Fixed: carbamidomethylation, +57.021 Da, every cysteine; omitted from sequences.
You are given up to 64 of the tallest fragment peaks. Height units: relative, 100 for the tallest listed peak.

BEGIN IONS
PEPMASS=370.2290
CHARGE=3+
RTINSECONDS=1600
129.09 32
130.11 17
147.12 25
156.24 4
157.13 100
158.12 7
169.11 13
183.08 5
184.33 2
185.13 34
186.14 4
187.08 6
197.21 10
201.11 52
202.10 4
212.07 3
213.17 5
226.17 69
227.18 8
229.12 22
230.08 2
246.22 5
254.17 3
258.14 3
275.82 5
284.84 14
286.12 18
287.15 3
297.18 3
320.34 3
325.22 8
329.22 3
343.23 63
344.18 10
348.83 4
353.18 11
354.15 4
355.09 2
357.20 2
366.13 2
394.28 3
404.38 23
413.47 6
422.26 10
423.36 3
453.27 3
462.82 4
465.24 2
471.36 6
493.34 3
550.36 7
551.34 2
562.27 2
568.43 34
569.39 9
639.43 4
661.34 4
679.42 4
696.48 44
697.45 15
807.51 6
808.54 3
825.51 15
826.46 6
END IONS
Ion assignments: 147.12 y1, 246.22 y2, 343.23 y3, 471.36 y4, 568.43 y5, 284.84 y5(2+), 639.43 y6, 696.48 y7, 348.83 y7(2+), 825.51 y8, 462.82 y9(2+), 185.13 b2, 129.09 y1-H2O, 229.12 y2-NH3, 325.22 y3-H2O, 807.51 y8-H2O, 404.38 y8-H2O(2+), 157.13 a2, 569.39 y5 13C, 697.45 y7 13C, 808.54 y8-H2O 13C, 826.46 y8 13C
Suggested sequence: ALVEGAPKPVK (confidence 99%)
PTMs: none; Calculated monoisotopic mass: 1107.6652 Da; Error: -0.0 ppm; Protein: Large ribosomal subunit protein bL12 (rplL, A0A147J0E5); Location: 89-99; Residues the ladder does not order: A1-L2

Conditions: Species listed for the study: Rhizobium sp. Leaf68 and Sphingomonas sp. Leaf257. Two leaf commensal bacteria, Sphingomonas Leaf257 and Rhizobium Leaf68, were recovered from Arabidopsis phyllosphere after mono- or co-colonization and their proteomes compared. Growth on agar served as a reference to in planta conditions. The aim was to test whether co-occurrence shifts proteome allocation. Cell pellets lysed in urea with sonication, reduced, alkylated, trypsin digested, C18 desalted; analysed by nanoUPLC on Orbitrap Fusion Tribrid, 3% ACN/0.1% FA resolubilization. The peptides come from proteins digested with trypsin. Run on Orbitrap Fusion, fragmented with HCD. MS2 resolution: low (0.5 m/z tolerance).